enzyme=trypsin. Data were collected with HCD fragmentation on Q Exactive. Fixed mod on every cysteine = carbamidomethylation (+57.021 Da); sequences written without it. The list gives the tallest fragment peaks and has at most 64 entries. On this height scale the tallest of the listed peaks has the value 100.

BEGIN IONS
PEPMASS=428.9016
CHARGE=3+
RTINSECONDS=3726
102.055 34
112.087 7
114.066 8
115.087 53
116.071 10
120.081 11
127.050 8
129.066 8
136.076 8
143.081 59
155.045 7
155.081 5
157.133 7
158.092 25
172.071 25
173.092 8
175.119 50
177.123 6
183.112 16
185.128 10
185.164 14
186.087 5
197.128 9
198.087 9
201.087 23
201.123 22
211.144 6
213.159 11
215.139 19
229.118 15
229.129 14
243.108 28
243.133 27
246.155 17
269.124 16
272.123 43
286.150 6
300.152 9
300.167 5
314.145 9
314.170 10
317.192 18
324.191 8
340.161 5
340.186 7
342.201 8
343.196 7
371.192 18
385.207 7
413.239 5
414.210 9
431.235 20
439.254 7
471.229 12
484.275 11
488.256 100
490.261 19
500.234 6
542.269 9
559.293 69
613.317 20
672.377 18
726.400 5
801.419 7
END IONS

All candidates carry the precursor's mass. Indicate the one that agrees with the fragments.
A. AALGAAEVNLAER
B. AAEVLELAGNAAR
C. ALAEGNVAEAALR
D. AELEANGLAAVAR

B fits best. Ion matches (b and y): 2 for A, 14 for B, 3 for C and 4 for D.

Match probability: 99%
Interpreted peaks: 102.055 = imm. E; 112.087 = imm. R-NH3; 115.087 = a(2); 129.066 = int(AG); 143.081 = b(2); 157.133 = int(LA-CO); 158.092 = y(1)-NH3; 172.071 = int(GN); 173.092 = int(AE-CO); 175.119 = y(1); 185.128 = int(LA); 185.164 = int(VL-CO); 186.087 = int(NA); 201.087 = int(AE); 201.123 = int(EV-CO); 213.159 = int(VL); 215.139 = int(LE-CO); 229.118 = int(EV); 229.129 = y(2)-NH3; 243.108 = int(AGN); 243.133 = int(LE); 246.155 = y(2); 272.123 = b(3); 300.167 = y(3)-NH3; 314.145 = int(AGNA); 314.170 = int(ELA); 317.192 = y(3); 324.191 = int(EVL-H2O); 342.201 = int(EVL); 343.196 = a(4); 371.192 = b(4); 413.239 = int(AEVL); 414.210 = y(4)-NH3; 431.235 = y(4); 471.229 = y(5)-NH3; 484.275 = b(5); 488.256 = y(5); 542.269 = y(6)-NH3; 559.293 = y(6); 613.317 = b(6); 672.377 = y(7); 726.400 = b(7); 801.419 = y(8)